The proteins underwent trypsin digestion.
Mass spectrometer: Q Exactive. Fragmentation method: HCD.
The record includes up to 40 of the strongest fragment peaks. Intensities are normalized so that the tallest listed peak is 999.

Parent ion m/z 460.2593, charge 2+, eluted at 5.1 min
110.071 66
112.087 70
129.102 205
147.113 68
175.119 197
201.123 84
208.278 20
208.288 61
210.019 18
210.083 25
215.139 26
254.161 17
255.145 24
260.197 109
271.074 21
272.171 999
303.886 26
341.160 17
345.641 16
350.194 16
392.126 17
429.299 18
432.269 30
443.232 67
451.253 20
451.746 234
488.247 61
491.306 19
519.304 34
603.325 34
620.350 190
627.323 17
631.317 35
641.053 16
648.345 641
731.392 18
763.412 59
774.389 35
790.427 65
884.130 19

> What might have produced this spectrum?
KFRSEPR
Chance of being right: 0.90
Close rivals: nothing close

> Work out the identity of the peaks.
272.171,y2
648.345,b5
451.746,precursor-NH3(2+)
175.119,y1
620.350,a5
112.087,imm(R-NH3)
488.247,y4
774.389,y6-NH3
631.317,b5-NH3
519.304,b4
432.269,b3
255.145,y2-NH3
451.253,precursor-H2O(2+)
491.306,a4
627.323,y5-NH3
254.161,y2-H2O

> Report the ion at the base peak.
The ion at m/z 272.171 is y2, corresponding to the last 2 residues (PR), charge 1+.

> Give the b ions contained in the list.
b3, b4 and b5.

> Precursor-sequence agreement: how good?
Calculation gives m/z 460.2591, hence an error of +0.5 ppm.